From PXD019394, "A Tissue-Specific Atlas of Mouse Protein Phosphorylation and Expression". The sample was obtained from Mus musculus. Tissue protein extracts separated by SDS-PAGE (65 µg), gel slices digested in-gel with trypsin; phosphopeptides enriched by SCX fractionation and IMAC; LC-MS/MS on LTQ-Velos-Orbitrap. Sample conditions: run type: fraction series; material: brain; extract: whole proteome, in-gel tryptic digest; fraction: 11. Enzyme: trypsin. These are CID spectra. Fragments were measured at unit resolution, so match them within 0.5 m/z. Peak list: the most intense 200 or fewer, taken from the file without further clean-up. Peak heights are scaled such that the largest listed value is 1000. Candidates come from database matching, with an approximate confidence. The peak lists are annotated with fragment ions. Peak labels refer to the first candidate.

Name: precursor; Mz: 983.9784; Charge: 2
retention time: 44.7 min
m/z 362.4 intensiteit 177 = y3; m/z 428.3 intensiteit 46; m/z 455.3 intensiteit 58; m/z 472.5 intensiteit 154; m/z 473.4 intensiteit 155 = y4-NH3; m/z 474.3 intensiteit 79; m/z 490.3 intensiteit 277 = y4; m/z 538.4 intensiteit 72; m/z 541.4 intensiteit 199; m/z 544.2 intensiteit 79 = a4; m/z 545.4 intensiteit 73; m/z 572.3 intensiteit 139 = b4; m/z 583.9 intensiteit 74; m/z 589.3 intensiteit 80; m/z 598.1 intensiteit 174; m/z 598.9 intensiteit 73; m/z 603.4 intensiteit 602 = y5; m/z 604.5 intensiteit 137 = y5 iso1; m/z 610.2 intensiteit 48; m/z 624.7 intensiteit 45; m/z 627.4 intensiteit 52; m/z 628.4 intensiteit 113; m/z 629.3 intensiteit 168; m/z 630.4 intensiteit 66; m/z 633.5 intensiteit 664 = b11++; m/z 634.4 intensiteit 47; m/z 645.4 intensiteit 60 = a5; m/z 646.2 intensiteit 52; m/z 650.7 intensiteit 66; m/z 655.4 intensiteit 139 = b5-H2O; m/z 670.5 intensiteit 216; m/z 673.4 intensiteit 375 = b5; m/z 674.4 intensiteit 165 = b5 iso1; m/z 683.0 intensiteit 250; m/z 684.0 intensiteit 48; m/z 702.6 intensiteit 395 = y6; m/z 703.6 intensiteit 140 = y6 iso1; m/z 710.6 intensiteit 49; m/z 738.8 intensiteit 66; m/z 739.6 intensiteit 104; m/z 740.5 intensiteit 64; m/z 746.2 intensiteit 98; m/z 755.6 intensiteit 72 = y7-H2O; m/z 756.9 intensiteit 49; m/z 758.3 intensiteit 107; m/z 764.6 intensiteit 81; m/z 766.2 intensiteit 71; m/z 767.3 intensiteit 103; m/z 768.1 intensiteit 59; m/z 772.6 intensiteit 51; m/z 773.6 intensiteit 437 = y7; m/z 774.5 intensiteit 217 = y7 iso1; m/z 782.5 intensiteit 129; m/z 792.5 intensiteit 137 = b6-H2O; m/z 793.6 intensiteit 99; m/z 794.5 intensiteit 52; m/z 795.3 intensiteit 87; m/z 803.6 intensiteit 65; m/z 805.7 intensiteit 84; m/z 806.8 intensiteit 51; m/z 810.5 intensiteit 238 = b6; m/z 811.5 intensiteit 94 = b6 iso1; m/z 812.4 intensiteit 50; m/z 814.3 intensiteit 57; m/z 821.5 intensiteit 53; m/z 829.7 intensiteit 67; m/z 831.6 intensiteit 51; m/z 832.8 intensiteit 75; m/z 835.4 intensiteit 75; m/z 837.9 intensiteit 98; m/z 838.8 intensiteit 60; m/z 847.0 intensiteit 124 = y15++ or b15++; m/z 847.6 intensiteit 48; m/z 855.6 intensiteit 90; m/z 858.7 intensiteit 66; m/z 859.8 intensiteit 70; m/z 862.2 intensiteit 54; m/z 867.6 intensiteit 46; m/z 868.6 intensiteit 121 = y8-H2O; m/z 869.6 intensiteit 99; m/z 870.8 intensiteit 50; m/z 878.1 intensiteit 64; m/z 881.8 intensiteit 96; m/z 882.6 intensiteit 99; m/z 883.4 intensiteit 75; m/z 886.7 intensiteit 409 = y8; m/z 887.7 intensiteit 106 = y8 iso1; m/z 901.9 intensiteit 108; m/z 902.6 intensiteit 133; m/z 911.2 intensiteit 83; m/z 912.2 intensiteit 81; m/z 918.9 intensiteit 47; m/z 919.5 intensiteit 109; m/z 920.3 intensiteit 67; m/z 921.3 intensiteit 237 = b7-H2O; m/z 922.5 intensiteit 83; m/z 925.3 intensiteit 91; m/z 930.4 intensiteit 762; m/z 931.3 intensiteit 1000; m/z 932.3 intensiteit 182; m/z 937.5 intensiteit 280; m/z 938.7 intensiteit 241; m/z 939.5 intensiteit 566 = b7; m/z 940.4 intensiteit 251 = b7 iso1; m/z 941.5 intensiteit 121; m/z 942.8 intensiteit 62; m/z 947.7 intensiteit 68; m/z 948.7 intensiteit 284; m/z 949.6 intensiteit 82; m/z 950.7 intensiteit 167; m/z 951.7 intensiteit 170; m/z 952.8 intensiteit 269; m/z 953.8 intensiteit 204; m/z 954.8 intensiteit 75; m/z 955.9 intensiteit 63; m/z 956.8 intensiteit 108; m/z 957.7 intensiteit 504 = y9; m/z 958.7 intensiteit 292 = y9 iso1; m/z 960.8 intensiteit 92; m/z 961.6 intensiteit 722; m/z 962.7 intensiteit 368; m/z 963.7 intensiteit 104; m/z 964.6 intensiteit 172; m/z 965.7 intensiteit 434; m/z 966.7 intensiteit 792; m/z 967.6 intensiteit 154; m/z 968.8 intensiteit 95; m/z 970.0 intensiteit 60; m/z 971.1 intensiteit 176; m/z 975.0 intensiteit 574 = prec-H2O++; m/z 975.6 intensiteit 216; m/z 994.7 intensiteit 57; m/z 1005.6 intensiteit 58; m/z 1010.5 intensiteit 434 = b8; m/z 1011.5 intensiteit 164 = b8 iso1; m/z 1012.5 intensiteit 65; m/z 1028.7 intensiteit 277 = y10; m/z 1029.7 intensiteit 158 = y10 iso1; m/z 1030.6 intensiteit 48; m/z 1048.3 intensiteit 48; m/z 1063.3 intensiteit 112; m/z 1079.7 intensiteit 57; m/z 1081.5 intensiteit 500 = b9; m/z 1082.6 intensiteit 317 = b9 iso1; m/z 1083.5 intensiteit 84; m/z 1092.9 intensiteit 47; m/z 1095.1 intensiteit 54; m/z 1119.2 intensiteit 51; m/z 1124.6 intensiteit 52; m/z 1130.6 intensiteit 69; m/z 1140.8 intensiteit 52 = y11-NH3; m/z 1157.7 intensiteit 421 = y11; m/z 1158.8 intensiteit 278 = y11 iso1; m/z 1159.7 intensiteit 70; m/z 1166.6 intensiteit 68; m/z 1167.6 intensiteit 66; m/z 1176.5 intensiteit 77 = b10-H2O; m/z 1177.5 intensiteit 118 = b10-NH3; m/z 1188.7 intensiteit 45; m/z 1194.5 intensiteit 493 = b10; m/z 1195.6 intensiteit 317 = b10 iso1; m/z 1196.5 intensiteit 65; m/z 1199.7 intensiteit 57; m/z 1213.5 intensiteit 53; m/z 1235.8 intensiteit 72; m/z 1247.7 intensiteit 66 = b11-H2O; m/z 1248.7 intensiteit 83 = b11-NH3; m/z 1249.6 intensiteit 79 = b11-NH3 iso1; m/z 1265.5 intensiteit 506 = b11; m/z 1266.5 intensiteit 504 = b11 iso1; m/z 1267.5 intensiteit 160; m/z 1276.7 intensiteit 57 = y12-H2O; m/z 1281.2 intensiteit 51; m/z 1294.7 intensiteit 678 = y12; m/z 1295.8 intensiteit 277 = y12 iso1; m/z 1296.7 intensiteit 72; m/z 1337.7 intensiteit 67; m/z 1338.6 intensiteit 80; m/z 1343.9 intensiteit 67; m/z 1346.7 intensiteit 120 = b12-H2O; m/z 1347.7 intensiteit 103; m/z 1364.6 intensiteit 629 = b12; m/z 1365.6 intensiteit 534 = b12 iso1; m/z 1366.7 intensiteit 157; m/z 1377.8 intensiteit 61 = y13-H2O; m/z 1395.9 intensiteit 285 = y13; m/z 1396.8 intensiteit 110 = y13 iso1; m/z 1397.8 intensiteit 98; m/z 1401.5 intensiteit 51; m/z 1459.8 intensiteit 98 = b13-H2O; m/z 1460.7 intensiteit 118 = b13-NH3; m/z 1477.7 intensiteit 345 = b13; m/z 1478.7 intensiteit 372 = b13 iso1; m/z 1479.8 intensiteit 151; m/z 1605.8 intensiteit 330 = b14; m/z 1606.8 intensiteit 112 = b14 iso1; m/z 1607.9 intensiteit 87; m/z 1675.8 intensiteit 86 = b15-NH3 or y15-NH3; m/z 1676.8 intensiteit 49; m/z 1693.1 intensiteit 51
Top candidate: (pyro)-QYC(cam)HTHEAALAVIQSQK, 0.99
Modifications: cyclisation to pyroglutamate on the N-terminus and carbamidomethylation on C3 | Calculated mass: 1965.9367 Da | Share of listed intensity explained: 51% | Backbone bonds with an ion: 11 of 16 | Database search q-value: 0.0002 | Source protein: C-type lectin domain family 2 member L (Clec2l, P0C7M9) | Protein's organism: Mus musculus | Observed mass: 1965.942 Da | Order not fixed by the main ion series: Q1-H4, S15-K17